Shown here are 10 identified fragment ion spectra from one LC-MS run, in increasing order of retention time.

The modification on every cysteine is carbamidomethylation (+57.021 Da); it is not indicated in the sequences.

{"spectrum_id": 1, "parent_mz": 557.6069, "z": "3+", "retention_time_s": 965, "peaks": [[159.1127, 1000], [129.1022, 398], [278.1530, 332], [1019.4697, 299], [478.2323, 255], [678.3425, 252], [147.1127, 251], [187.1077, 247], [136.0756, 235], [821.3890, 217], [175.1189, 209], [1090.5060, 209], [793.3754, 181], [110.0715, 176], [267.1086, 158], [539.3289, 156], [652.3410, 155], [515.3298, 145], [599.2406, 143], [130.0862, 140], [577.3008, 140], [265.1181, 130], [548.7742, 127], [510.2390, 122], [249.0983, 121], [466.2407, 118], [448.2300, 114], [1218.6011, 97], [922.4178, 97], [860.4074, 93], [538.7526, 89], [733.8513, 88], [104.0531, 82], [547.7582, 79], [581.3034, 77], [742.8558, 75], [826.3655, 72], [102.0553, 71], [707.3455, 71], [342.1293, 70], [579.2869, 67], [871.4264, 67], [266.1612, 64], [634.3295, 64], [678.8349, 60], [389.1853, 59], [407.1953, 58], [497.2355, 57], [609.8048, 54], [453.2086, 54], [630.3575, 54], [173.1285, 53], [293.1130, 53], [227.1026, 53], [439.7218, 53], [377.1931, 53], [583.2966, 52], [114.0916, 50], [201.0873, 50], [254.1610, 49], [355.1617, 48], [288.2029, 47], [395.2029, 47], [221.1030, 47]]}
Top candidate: SVEHKAPEDTVAEMK
Probability correct: 0.99
Other contenders: -
PTMs: none
Peaks accounted for:
y1: 147.1127
y2: 278.1530
y3: 407.1953
y4: 478.2323
y5: 577.3008
y6: 678.3425
y7: 793.3754
y8: 922.4178
y9: 1019.4697
y9^2: 510.2390
y10: 1090.5060
y11: 1218.6011
y11^2: 609.8048
y13^2: 742.8558
b2: 187.1077
b4: 453.2086
b5: 581.3034
b6: 652.3410
b8^2: 439.7218
b9^2: 497.2355
b10^2: 547.7582
y1-H2O: 129.1022
y1-NH3: 130.0862
y3-H2O: 389.1853
y13-H2O^2: 733.8513
b6-H2O: 634.3295
b10-H2O^2: 538.7526
a2: 159.1127
internal AE: 201.0873
internal PE: 227.1026
internal EH-H2O: 249.0983
internal HK: 266.1612
internal EH: 267.1086
internal PED: 342.1293
internal EHK-H2O: 377.1931
internal EHK: 395.2029
internal EHKA: 466.2407
E immonium: 102.0553
M immonium: 104.0531
H immonium: 110.0715

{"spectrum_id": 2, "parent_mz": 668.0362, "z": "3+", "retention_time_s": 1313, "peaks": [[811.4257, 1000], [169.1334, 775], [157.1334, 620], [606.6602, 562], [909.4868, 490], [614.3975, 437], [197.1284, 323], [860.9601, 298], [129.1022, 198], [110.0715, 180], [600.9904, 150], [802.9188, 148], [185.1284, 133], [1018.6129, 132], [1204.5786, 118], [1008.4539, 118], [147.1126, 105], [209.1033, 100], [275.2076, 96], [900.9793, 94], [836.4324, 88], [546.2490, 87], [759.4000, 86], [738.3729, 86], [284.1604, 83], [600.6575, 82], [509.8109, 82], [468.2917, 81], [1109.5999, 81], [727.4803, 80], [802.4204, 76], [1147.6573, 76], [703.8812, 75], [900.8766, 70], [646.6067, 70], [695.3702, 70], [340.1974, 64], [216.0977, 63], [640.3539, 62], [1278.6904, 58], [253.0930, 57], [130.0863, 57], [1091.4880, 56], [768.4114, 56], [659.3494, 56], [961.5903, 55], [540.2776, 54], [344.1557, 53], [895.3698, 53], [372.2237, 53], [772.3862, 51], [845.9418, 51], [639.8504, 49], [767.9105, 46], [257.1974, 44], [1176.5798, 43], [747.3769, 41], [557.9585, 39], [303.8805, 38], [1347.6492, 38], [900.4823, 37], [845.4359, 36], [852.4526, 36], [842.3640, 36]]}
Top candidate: AIPVSQQMEGPHLPNKKK
Probability correct: 0.99
Other contenders: -
PTMs: none
Peaks accounted for:
y1: 147.1126
y2: 275.2076
y5: 614.3975
y6: 727.4803
y8: 961.5903
y9: 1018.6129
y9^2: 509.8109
y10: 1147.6573
y11: 1278.6904
y11^2: 639.8504
y12^2: 703.8812
y13^2: 767.9105
y14^2: 811.4257
y15^2: 860.9601
y16^2: 909.4868
y16^3: 606.6602
b2: 185.1284
y1-H2O: 129.1022
y1-NH3: 130.0863
y2-H2O: 257.1974
y12-NH3^2: 695.3702
y13-NH3^2: 759.4000
y14-H2O^2: 802.4204
y14-NH3^2: 802.9188
y15-NH3^2: 852.4526
y16-H2O^2: 900.4823
y16-NH3^2: 900.9793
a2: 157.1334
internal PV-CO: 169.1334
internal PV: 197.1284
internal SQ: 216.0977
internal PVS: 284.1604
internal PNK: 340.1974
internal SQQ: 344.1557
internal PNKK: 468.2917
internal PVSQQ: 540.2776
H immonium: 110.0715
y11^2 iso1: 640.3539
y13^2 iso1: 768.4114

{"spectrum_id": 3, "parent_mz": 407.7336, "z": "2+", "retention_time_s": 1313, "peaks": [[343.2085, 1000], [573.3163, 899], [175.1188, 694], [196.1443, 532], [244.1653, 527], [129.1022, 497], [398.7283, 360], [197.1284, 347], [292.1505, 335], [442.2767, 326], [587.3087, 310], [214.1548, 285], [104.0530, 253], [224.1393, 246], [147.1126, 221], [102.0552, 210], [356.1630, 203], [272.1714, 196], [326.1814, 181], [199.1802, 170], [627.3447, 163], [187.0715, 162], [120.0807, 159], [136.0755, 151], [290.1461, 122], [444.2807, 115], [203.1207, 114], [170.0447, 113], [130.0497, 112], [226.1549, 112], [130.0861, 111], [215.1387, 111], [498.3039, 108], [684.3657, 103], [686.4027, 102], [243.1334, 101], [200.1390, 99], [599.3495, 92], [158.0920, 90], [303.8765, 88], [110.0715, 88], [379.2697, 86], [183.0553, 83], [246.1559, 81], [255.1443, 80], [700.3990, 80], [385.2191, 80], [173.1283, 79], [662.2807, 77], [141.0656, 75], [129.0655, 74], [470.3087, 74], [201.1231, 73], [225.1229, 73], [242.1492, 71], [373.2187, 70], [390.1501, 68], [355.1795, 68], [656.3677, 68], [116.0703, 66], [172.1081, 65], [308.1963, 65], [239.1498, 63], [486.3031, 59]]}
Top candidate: QLMVPAR
Probability correct: 0.99
Other contenders: -
PTMs: none
Peaks accounted for:
y1: 175.1188
y2: 246.1559
y3: 343.2085
y4: 442.2767
y5: 573.3163
y6: 686.4027
b2: 242.1492
y1-NH3: 158.0920
y3-NH3: 326.1814
b2-H2O: 224.1393
b2-NH3: 225.1229
b3-H2O: 355.1795
b3-NH3: 356.1630
a2: 214.1548
precursor-H2O^2: 398.7283
internal VP: 197.1284
M immonium: 104.0530

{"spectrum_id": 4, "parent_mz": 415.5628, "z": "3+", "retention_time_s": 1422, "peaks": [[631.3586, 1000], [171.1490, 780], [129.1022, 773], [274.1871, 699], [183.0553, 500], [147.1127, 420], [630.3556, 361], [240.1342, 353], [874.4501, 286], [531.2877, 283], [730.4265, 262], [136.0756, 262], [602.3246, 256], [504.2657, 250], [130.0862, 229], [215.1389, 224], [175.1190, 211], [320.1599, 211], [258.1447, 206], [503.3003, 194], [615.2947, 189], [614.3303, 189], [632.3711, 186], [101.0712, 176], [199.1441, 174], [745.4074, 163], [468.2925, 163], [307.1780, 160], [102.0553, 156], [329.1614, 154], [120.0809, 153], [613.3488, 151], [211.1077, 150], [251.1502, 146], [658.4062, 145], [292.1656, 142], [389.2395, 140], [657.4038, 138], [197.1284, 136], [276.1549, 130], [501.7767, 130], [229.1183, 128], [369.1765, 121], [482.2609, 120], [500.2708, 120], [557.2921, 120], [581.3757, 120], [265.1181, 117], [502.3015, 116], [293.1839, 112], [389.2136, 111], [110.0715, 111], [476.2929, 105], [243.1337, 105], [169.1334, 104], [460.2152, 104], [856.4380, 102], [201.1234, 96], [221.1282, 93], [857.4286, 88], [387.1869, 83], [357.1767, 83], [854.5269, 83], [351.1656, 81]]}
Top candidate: LEKEIQDLEK
Probability correct: 0.99
Other contenders: -
PTMs: none
Peaks accounted for:
y1: 147.1127
y2: 276.1549
y3: 389.2395
y4: 504.2657
y6: 745.4074
y7: 874.4501
y8^2: 501.7767
b2: 243.1337
b4: 500.2708
b5: 613.3488
b5^2: 307.1780
b7: 856.4380
y1-H2O: 129.1022
y1-NH3: 130.0862
y2-H2O: 258.1447
y5-NH3: 615.2947
y7-NH3: 857.4286
y9-H2O^2: 557.2921
b4-H2O: 482.2609
a2: 215.1389
internal IQD: 357.1767
internal EKE-H2O: 369.1765
internal EKE: 387.1869
Q immonium: 101.0712
E immonium: 102.0553

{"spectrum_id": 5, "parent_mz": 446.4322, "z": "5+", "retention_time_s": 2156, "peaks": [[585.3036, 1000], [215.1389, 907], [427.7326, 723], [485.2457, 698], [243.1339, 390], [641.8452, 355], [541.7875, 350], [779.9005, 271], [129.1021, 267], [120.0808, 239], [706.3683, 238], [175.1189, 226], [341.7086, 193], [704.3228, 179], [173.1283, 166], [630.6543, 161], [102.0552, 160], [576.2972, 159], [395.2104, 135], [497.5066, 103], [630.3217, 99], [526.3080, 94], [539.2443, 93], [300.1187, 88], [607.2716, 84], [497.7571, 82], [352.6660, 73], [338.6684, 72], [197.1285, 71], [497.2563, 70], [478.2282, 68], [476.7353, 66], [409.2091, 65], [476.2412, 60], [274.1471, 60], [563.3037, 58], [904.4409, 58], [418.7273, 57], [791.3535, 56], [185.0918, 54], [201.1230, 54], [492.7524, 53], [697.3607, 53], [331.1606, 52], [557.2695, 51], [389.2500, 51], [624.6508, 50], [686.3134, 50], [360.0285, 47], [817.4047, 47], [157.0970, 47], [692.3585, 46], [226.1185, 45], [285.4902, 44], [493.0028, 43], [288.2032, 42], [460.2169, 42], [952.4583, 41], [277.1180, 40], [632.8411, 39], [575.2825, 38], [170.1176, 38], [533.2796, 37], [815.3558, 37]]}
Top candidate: LEPSDKFEISIDGDRHTLR
Probability correct: 0.99
Other contenders: -
PTMs: none
Peaks accounted for:
y1: 175.1189
y2: 288.2032
y3: 389.2500
y4: 526.3080
y5^2: 341.7086
y7^2: 427.7326
y7^3: 285.4902
y8^2: 485.2457
y9^2: 541.7875
y10^2: 585.3036
y11^2: 641.8452
y12^2: 706.3683
y13^2: 779.9005
b2: 243.1339
b7: 817.4047
b7^2: 409.2091
y7-H2O^2: 418.7273
y8-NH3: 952.4583
y8-H2O^2: 476.2412
y8-NH3^2: 476.7353
y9-NH3^2: 533.2796
y10-H2O^2: 576.2972
y11-H2O^2: 632.8411
y12-H2O^2: 697.3607
a2: 215.1389
internal PS-CO: 157.0970
internal IS-CO: 173.1283
internal PS: 185.0918
internal IS: 201.1230
internal FE: 277.1180
internal PSD: 300.1187
internal SDK: 331.1606
internal SDKF: 478.2282
internal PSDKF: 575.2825
internal PSDKFE: 704.3228
E immonium: 102.0552
F immonium: 120.0808

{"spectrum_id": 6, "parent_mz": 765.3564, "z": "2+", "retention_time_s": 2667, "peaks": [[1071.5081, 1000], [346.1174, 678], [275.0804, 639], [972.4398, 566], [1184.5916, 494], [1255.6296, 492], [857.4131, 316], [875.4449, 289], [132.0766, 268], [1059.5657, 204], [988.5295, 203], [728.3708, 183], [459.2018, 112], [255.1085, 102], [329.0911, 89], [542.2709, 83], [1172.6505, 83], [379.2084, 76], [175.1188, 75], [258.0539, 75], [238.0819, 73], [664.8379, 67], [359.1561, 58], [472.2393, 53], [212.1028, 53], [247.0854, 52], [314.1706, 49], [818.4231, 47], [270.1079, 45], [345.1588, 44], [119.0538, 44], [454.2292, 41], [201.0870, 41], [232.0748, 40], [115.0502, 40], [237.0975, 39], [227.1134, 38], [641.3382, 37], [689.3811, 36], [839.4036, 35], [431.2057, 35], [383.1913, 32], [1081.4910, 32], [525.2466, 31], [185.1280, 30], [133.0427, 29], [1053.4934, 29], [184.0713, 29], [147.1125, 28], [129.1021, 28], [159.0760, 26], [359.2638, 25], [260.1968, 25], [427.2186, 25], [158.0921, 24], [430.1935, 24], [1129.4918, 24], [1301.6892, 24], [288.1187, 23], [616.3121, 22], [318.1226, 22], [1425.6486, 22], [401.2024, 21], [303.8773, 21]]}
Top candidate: NCAIVDESVYGFR
Probability correct: 0.99
Other contenders: -
PTMs: only the fixed ones
Peaks accounted for:
y1: 175.1188
y3: 379.2084
y4: 542.2709
y5: 641.3382
y6: 728.3708
y7: 857.4131
y8: 972.4398
y9: 1071.5081
y10: 1184.5916
y11: 1255.6296
b2: 275.0804
b3: 346.1174
b4: 459.2018
y1-NH3: 158.0921
y4-NH3: 525.2466
y7-H2O: 839.4036
y9-H2O: 1053.4934
b2-NH3: 258.0539
b3-NH3: 329.0911
a2: 247.0854
a3: 318.1226
a4: 431.2057
internal AI: 185.1280
internal CA: 232.0748
internal CAI: 345.1588
C(cam) immonium: 133.0427
Probably mixed in: ASAELALGENSEVLK [z=2] - y1 147.1125, b2 159.0760, y2 260.1968, b4 359.1561, y3 359.2638, b5 472.2393, y6 689.3811, y7 818.4231, y8 875.4449, y9 988.5295, y10 1059.5657, y11 1172.6505, y12 1301.6892

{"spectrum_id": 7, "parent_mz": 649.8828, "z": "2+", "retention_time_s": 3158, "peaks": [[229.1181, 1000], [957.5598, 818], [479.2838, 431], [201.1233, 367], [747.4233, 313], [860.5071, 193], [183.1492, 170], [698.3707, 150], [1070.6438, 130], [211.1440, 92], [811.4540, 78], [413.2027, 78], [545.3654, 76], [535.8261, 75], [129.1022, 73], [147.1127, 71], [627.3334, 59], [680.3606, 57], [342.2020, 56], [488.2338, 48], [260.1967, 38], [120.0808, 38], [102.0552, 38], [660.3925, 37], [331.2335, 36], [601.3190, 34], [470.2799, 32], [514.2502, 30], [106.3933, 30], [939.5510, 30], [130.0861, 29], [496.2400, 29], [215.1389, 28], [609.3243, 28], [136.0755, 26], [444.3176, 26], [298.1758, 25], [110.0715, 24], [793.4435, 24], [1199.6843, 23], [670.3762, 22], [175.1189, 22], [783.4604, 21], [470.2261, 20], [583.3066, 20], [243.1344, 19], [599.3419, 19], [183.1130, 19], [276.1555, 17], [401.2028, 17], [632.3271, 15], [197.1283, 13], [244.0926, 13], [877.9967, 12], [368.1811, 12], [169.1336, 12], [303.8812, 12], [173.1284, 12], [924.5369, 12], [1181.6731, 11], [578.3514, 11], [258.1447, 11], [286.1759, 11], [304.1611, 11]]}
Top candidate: VELPLSDTLAIK
Probability correct: 0.99
Other contenders: -
PTMs: none
Peaks accounted for:
y1: 147.1127
y2: 260.1967
y3: 331.2335
y4: 444.3176
y5: 545.3654
y6: 660.3925
y7: 747.4233
y8: 860.5071
y9: 957.5598
y9^2: 479.2838
y10: 1070.6438
y10^2: 535.8261
y11: 1199.6843
b2: 229.1181
b3: 342.2020
y1-H2O: 129.1022
y1-NH3: 130.0861
y9-H2O: 939.5510
y9-H2O^2: 470.2799
y11-H2O: 1181.6731
a2: 201.1233
internal LP-CO: 183.1492
internal TL-H2O: 197.1283
internal LP: 211.1440
internal TL: 215.1389
internal EL: 243.1344
internal TLA: 286.1759
internal PLS: 298.1758
internal DTLA: 401.2028
internal PLSD: 413.2027
internal PLSDT: 514.2502
internal PLSDTL: 627.3334
E immonium: 102.0552

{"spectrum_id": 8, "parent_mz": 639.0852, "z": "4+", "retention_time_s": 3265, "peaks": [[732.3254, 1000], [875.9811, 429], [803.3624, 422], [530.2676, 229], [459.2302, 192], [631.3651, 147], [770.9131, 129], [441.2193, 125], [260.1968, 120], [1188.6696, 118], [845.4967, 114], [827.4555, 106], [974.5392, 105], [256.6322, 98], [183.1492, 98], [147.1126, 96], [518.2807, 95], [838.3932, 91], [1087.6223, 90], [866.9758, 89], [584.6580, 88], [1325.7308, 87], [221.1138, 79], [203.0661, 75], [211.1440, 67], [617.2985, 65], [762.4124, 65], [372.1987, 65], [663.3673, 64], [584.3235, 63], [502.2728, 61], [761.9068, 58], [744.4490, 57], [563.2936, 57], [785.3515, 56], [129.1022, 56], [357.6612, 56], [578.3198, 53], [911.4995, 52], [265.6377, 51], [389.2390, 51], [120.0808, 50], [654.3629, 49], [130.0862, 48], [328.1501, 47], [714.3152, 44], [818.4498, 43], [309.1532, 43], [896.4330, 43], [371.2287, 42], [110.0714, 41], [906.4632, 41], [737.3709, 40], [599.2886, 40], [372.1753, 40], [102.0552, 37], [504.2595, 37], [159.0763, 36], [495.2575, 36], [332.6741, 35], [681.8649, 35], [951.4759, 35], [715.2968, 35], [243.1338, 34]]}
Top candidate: RSQSASDAPLSQHTLETLLEEIK
Probability correct: 0.99
Other contenders: -
PTMs: none
Peaks accounted for:
y1: 147.1126
y2: 260.1968
y3: 389.2390
y4: 518.2807
y5: 631.3651
y6: 744.4490
y7: 845.4967
y8: 974.5392
y9: 1087.6223
y10: 1188.6696
y11: 1325.7308
y11^2: 663.3673
y13^2: 770.9131
y14^2: 827.4555
y15^2: 875.9811
y15^3: 584.3235
y16^2: 911.4995
b3: 372.1987
b4: 459.2302
b5: 530.2676
b5^2: 265.6377
b6: 617.2985
b6^2: 309.1532
b7: 732.3254
b8: 803.3624
y1-H2O: 129.1022
y1-NH3: 130.0862
y3-H2O: 371.2287
y11-H2O^2: 654.3629
y13-H2O^2: 761.9068
y14-H2O^2: 818.4498
y15-H2O^2: 866.9758
b4-H2O: 441.2193
b4-H2O^2: 221.1138
b5-H2O^2: 256.6322
b6-H2O: 599.2886
b7-H2O: 714.3152
b7-NH3: 715.2968
b7-H2O^2: 357.6612
b8-H2O: 785.3515
b17-H2O^2: 896.4330
a5: 502.2728
internal SA: 159.0763
internal PL-CO: 183.1492
internal SD: 203.0661
internal PL: 211.1440
internal LE: 243.1338
internal LEE: 372.1753
internal PLSQH: 563.2936
E immonium: 102.0552
H immonium: 110.0714
y15^3 iso1: 584.6580
y13-H2O^2 iso1: 762.4124

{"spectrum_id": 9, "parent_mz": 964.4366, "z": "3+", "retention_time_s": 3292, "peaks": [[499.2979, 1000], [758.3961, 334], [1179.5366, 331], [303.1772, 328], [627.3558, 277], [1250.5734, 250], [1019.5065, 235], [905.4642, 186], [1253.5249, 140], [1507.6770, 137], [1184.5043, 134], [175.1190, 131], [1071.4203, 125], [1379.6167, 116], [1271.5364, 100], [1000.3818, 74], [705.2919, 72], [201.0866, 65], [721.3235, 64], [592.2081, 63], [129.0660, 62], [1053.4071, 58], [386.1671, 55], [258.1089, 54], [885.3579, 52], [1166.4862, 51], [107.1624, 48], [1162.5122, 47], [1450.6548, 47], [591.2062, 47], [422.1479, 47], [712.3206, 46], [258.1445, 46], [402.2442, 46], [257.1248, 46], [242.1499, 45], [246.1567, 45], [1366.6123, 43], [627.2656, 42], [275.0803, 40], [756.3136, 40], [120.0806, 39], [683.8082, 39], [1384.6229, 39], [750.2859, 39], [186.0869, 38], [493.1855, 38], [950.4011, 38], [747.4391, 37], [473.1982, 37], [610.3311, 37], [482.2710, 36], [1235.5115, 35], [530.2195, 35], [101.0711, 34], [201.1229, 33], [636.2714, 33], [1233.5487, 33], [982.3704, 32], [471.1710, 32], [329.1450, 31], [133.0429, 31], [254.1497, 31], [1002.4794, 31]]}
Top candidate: AGGAESGPEEDALSLGAEACNFMQPVGAR
Probability correct: 0.99
Other contenders: -
PTMs: only the fixed ones
Peaks accounted for:
y1: 175.1190
y2: 246.1567
y3: 303.1772
y4: 402.2442
y5: 499.2979
y6: 627.3558
y7: 758.3961
y8: 905.4642
y9: 1019.5065
y10: 1179.5366
y11: 1250.5734
y12: 1379.6167
y13: 1450.6548
y14: 1507.6770
b2: 129.0660
b3: 186.0869
b4: 257.1248
b5: 386.1671
b6: 473.1982
b7: 530.2195
b9: 756.3136
b10: 885.3579
b11: 1000.3818
b12: 1071.4203
b13: 1184.5043
b14: 1271.5364
b15: 1384.6229
y5-NH3: 482.2710
y6-NH3: 610.3311
y9-NH3: 1002.4794
y10-NH3: 1162.5122
y11-NH3: 1233.5487
b11-H2O: 982.3704
b12-H2O: 1053.4071
b13-H2O: 1166.4862
b14-H2O: 1253.5249
b15-H2O: 1366.6123
a2: 101.0711
internal AE: 201.0866
internal LS: 201.1229
internal LGA: 242.1499
internal PVG: 254.1497
internal GAE: 258.1089
internal SLG: 258.1445
internal CN: 275.0803
internal GAEA: 329.1450
internal CNF: 422.1479
internal PEED: 471.1710
internal ACNF: 493.1855
F immonium: 120.0806
C(cam) immonium: 133.0429

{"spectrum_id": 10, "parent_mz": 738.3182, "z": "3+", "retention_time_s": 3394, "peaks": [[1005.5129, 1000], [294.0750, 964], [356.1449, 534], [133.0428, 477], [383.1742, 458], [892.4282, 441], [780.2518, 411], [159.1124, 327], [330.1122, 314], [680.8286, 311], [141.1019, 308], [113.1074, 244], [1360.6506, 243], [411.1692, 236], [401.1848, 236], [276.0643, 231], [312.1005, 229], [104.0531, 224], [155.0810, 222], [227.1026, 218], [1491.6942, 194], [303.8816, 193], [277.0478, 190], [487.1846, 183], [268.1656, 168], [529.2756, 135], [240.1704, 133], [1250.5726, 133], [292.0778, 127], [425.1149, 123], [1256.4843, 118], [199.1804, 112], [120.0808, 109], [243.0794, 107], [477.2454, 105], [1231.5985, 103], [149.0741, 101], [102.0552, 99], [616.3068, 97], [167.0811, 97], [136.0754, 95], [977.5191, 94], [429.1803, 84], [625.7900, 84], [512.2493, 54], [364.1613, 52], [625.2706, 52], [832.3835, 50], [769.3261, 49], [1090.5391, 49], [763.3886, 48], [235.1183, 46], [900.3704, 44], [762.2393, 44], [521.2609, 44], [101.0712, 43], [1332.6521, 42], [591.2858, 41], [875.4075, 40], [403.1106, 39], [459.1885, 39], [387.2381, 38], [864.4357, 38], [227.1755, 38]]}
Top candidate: (-17.03)-QMSVPGIFNPHEIPEEMCD
Probability correct: 0.90
Other contenders: -
PTMs: cyclisation to pyroglutamate on the N-terminus
Peaks accounted for:
y2: 294.0750
y3: 425.1149
y6: 780.2518
y10: 1256.4843
b2: 243.0794
b3: 330.1122
b4: 429.1803
y2-H2O: 276.0643
y6-H2O: 762.2393
b3-H2O: 312.1005
b4-H2O: 411.1692
a4: 401.1848
internal PGI: 268.1656
internal PEE: 356.1449
internal PHE: 364.1613
internal PHEI: 477.2454
internal PEEM: 487.1846
internal PGIFN: 529.2756
Q immonium: 101.0712
E immonium: 102.0552
M immonium: 104.0531
F immonium: 120.0808
C(cam) immonium: 133.0428

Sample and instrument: Organism(s): Homo sapiens. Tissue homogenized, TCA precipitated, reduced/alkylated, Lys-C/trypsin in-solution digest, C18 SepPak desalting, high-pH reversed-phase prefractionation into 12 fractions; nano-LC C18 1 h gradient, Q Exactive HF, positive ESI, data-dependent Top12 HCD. The protease here was trypsin. The peptide ions were fragmented by HCD.